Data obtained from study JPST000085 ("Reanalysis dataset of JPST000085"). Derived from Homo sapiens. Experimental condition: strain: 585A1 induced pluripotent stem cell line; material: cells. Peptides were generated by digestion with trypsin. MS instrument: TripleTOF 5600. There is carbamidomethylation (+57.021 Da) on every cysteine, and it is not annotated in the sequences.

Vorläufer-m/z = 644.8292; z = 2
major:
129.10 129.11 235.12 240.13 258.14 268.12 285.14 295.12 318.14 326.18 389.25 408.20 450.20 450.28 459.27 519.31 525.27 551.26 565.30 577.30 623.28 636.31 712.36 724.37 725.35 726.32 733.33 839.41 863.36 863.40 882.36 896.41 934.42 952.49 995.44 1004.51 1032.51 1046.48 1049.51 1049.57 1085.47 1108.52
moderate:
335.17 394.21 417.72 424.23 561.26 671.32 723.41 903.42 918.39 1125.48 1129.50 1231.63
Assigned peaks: 577.30 is y(5), 724.37 is y(6), 839.41 is y(7), 1049.51 is y(9), 525.27 is y(9) 2+, 240.13 is b(2), 565.30 is b(5), 712.36 is b(6), 258.14 is y(2)-NH3, 1032.51 is y(9)-NH3, 636.31 is prec-NH3 2+, 450.20 is int(FSTN)
Best match: (-17.03)-QKPLDFSTNQK (confidence 90%)
Modifications: cyclisation to pyroglutamate on the N-terminus; Formula: C57H89N15O19; Calculated monoisotopic mass: 1287.6459 Da; Share of listed intensity explained: 31%; Backbone bonds with an ion: 4 of 10; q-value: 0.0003; Protein: WD repeat and HMG-box DNA-binding protein 1 (WDHD1, O75717); Protein's organism: Homo sapiens; Observed mass: 1287.644 Da; Stretches of unproven order: Q1-K2, P3-L4, S7-K11